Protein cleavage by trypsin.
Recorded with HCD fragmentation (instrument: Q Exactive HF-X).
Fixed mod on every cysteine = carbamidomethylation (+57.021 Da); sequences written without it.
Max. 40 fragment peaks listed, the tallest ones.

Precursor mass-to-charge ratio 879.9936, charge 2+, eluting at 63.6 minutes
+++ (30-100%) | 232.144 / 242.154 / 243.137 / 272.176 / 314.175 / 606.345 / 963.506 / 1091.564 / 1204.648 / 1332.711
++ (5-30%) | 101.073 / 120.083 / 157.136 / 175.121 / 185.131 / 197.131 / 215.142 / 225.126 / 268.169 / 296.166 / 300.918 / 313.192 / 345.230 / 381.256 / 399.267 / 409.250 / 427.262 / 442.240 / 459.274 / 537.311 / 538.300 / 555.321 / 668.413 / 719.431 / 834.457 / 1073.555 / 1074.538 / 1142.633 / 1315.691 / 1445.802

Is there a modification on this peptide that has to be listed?
No, there is none to report.

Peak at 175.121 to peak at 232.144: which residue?
The match is glycine (G): gap 57.023, residue mass 57.021.

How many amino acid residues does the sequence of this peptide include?
Residue count: 15.

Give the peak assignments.
175.121 y1 +R; 232.144 y2 +G; 345.230 y3 +I; 459.274 y4 +N; 606.345 y5 +F; 719.431 y6 +I; 834.457 y7 +D; 963.506 y8 +E; 1091.564 y9 +Q; 1204.648 y10 +I; 1332.711 y11 +Q; 1445.802 y12 +L; 243.137 b2 +EL; 314.175 b3 +A; 427.262 b4 +L; 555.321 b5 +Q; 668.413 b6 +I; 1073.555 y9-H2O; 1074.538 y9-NH3; 1315.691 y11-NH3; 225.126 b2-H2O; 296.166 b3-H2O; 409.250 b4-H2O; 537.311 b5-H2O; 538.300 b5-NH3; 215.142 a2; 399.267 a4; 157.136 int LA-CO; 185.131 int LA; 242.154 int LQ; 313.192 int ALQ; 101.073 imm(Q); 120.083 imm(F)

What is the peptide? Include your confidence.
ELALQIQEDIFNIGR [probable, 90%]